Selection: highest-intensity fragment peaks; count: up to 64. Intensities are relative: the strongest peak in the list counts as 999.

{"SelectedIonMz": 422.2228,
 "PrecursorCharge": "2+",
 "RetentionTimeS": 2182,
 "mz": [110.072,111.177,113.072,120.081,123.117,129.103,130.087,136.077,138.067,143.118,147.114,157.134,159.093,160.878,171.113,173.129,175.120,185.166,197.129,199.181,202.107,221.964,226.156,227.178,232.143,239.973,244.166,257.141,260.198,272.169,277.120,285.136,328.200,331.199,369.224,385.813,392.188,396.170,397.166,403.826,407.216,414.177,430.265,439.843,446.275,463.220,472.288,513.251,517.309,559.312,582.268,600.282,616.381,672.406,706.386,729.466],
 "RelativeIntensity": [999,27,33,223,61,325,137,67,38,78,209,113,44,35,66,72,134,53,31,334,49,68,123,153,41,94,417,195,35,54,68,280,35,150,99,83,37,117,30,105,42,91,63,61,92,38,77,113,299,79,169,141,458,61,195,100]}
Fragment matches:
mz,ion
147.114,y1 +K
244.166,y2 +P
331.199,y3 +S
430.265,y4 +V
559.312,y5 +E
706.386,y6 +F
285.136,b2 +HF
414.177,b3 +E
513.251,b4 +V
600.282,b5 +S
129.103,y1-H2O
130.087,y1-NH3
226.156,y2-H2O
396.170,b3-H2O
582.268,b5-H2O
257.141,a2
277.120,int FE
463.220,int FEVS
110.072,immonium H
120.081,immonium F
Candidates:
1. HFEVSPK 99%
Mods: none
Chemical formula: C39H58N10O11
Error: +2.8 ppm
Explained intensity: 56%
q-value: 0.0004
Measured neutral mass: 842.431 Da
Termini: one end was not made by the enzyme
Stretches of unproven order: none

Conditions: The sample comes from Saccharomyces cerevisiae. Percoll-gradient purified mitochondria from YPGlyA-grown cells, guanidine lysis, acetone precipitation, tryptic digestion; Evosep One with Orbitrap Exploris 480, DDA positive mode; searches include phosphoadenosine (HKSTY) and phosphorylation variable modifications. Sample details: material: mitochondria; genotype: fmp40 deletion; method: Orbitrap Exploris 480, DDA positive mode. Enzymatic digestion was performed using trypsin. Fragmented using HCD.